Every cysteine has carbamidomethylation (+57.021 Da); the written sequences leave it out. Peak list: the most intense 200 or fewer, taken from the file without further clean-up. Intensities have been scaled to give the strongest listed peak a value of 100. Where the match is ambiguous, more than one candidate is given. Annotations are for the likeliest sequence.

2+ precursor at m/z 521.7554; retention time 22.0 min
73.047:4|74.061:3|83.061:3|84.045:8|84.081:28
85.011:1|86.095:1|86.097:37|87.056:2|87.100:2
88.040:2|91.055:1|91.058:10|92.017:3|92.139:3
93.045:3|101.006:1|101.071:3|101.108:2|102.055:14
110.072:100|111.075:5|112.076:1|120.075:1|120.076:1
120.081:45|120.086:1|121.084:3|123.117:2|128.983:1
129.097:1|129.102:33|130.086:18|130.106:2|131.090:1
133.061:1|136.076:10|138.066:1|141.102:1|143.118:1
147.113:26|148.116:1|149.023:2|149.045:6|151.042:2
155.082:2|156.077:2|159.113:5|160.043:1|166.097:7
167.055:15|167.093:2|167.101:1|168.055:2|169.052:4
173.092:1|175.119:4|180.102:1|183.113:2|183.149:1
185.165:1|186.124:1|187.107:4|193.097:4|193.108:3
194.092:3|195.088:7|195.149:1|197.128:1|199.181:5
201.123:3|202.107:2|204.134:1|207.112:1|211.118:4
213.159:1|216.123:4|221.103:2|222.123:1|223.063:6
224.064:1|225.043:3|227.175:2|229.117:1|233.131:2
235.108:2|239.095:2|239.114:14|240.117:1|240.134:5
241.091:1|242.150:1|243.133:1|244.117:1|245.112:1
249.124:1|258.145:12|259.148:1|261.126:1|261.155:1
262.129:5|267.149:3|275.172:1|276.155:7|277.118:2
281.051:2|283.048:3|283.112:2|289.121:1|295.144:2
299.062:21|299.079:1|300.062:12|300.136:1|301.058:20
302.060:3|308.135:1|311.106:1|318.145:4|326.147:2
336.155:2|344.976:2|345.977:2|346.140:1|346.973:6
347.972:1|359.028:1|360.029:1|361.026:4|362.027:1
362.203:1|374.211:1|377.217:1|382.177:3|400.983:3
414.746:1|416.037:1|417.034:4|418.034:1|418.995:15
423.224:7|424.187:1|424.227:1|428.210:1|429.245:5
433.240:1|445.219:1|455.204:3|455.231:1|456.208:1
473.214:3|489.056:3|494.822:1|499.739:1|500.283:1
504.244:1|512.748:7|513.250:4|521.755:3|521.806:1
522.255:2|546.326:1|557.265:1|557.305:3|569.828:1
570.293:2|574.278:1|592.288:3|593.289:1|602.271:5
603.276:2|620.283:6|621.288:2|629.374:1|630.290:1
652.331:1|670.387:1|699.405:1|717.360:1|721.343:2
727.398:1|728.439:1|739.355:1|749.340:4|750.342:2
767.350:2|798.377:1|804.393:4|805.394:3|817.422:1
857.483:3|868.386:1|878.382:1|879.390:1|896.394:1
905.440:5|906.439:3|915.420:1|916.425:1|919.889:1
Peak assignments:
110.072: imm. H
120.081: imm. F
129.102: y1-H2O
84.081: imm. K-NH3
147.113: y1
130.086: y1-NH3
102.055: imm. E
239.114: b2
258.145: y2-H2O
84.045: imm. E-H2O
512.748: parent-H2O++
276.155: y2
423.224: y3
620.283: b5
602.271: b5-H2O
905.440: y7
111.075: imm. H 13C
804.393: y6
749.340: b6-H2O
513.250: parent-H2O++ 13C
211.118: a2
318.145: int(TSF-H2O)
805.394: y6 13C
382.177: int(SFF)
121.084: imm. F 13C
592.288: a5
455.204: b4-H2O
267.149: int(FF-CO)
906.439: y7 13C
521.755: parent++
74.061: imm. T
473.214: b4
767.350: b6
336.155: int(TSF)
235.108: int(SF)
277.118: int(FE)
621.288: b5 13C
295.144: int(FF)
101.108: imm. K
603.276: b5-H2O 13C
750.342: b6-H2O 13C
221.103: b2-H2O
570.293: y4
522.255: parent++ 13C
130.106: y1-H2O 13C
326.147: b3
259.148: y2-H2O 13C
878.382: b7-H2O
424.227: y3 13C
249.124: int(FE-CO)
739.355: a6
717.360: y5
879.390: b7-H2O 13C
424.187: int(FFE)
240.117: b2 13C
207.112: int(SF-CO)
456.208: b4-H2O 13C
131.090: y1-NH3 13C
896.394: b7
445.219: a4
148.116: y1 13C
308.135: b3-H2O
593.289: a5 13C
Best match: HTSFFFEK (almost certain)
Bonds covered: 7 of 7
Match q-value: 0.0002
Protein: protein-glutamate O-methyltransferase (cheR, C7GDH8)
Position in protein: 252-259
Likely also present: IIM(+15.99)LGAPGAGK (2+, m/z 522.30): y2 204.134, b2 227.175, y3 275.172, b3 374.211, y5 429.245, y6 500.283, y7 557.305, y8 670.387, y9 817.422

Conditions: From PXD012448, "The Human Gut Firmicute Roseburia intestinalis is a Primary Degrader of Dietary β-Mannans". The sample was taken from Roseburia intestinalis L1-82. Conditions of this sample: strain: L1-82; genome: PRJNA30005; medium: YCFA with 0.5% acetylated galactoglucomannan; time: mid-exponential phase. Enzyme: trypsin. Setup: Q Exactive, HCD.